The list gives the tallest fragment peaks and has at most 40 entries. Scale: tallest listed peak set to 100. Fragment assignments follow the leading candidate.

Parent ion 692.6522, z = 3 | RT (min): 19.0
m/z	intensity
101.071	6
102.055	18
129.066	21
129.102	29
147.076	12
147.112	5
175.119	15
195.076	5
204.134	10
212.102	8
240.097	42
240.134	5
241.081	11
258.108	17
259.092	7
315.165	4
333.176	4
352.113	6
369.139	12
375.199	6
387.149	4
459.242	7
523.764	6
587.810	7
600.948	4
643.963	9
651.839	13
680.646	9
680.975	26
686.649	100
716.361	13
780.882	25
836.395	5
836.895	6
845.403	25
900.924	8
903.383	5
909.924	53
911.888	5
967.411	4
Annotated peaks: 175.119 y1 +R; 375.199 y3 +AE; 459.242 y7^2; 523.764 y8^2 +E; 587.810 y9^2 +K; 651.839 y10^2 +Q; 716.361 y11^2 +E; 780.882 y12^2 +E; 845.403 y13^2 +E; 909.924 y14^2 +E; 258.108 b2 +EQ; 387.149 b3 +E; 836.395 y13-H2O^2; 836.895 y13-NH3^2; 900.924 y14-H2O^2; 240.097 b2-H2O; 241.081 b2-NH3; 369.139 b3-H2O; 102.055 a1; 686.649 precursor-H2O^3; 259.092 int EE; 101.071 imm. Q
Peptide candidates: {"EQEEEEQKEREKEAER": "secure, 99%"}
Modified residues: none
Mass error: -2.7 ppm
Protein's organism: Homo sapiens
Stretches of unproven order: E1-Q2, R10-E13, A14-E15

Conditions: Sample from Homo sapiens. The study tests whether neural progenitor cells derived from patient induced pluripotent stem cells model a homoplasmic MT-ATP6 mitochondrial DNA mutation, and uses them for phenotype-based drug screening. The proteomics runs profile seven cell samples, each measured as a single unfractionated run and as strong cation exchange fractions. Recorded for this sample: method: strong cation exchange fractionation; extract: strong cation exchange peptide fraction; fraction: SCX fraction 4. Proteolysis was carried out with trypsin. MS2 fragmentation method: HCD.